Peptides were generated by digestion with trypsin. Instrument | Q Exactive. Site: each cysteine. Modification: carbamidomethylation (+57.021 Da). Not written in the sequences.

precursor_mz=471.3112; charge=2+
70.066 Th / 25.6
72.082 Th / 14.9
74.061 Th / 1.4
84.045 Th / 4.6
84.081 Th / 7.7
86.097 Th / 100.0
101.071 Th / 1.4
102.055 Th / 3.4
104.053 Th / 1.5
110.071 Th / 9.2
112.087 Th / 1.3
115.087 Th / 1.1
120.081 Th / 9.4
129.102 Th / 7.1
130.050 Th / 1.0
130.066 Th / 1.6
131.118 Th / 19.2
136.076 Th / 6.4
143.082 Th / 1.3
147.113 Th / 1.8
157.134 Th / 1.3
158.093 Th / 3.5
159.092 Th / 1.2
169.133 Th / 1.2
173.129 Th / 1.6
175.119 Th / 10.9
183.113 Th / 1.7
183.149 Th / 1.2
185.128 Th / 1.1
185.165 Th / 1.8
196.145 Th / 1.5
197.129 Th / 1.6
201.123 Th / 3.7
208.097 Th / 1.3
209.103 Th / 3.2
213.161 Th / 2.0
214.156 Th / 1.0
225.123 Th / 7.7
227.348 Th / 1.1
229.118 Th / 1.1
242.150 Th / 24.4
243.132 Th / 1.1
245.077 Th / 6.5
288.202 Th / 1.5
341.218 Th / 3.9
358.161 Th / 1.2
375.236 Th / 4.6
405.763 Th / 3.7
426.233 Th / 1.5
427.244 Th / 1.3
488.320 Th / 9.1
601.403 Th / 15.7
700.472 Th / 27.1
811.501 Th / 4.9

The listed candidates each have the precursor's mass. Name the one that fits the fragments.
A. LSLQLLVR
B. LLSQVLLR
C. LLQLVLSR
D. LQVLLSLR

Answer: D
Match counts for b and y ions: 2 for A, 2 for B, 2 for C and 8 for D.

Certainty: high
Fragment ions: 86.097 (immonium L/I); 700.472 (y6); 242.150 (b2); 601.403 (y5); 72.082 (immonium V); 175.119 (y1); 488.320 (y4); 225.123 (b2-NH3); 811.501 (y7-NH3); 375.236 (y3); 84.045 (immonium Q-NH3); 341.218 (b3); 201.123 (int LS); 405.763 (y7-H2O(2+)); 158.093 (y1-NH3); 213.161 (int VL); 185.165 (int VL-CO); 183.113 (int LS-H2O); 173.129 (int LS-CO); 288.202 (y2); 101.071 (immonium Q); 112.087 (immonium R-NH3); 214.156 (a2)